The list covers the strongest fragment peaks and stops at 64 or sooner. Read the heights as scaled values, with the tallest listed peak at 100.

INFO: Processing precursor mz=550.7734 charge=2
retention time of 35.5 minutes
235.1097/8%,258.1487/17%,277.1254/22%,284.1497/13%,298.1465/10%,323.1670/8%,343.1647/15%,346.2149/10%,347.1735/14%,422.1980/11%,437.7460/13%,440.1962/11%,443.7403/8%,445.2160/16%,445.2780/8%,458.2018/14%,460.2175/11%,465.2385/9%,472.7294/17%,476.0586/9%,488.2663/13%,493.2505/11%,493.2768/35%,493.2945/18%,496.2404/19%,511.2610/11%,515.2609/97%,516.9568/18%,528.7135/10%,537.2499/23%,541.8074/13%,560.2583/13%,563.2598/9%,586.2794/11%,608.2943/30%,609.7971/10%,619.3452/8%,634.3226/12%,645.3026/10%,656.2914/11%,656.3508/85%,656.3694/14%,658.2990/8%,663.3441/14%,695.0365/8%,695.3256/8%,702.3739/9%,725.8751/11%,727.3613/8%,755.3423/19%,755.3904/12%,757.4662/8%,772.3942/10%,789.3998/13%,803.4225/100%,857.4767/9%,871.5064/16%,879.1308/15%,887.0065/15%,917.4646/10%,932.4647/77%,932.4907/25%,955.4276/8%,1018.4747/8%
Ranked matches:
1. APEFYFAQK, probability 99%
Modified residues: none
Molecular formula: C54H73N11O14
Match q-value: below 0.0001
Organism: Arabidopsis thaliana
Explained peaks: 803.4225 -> y6; 515.2609 -> y8^2; 656.3508 -> y5; 932.4647 -> y7; 493.2768 -> y4; 755.3423 -> b6; 258.1487 -> y2-NH3; 445.2160 -> b4; 298.1465 -> b3; 346.2149 -> y3; 727.3613 -> a6

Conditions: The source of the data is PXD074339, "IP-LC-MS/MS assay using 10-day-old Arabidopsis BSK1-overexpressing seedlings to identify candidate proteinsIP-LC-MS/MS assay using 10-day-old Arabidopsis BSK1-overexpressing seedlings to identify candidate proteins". Organism: Arabidopsis thaliana. Sample details: material: seedlings; time: 10 days; extract: anti-GFP immunoprecipitation. The digesting enzyme was trypsin. Spectra were acquired by CID fragmentation; the instrument was timsTOF Pro.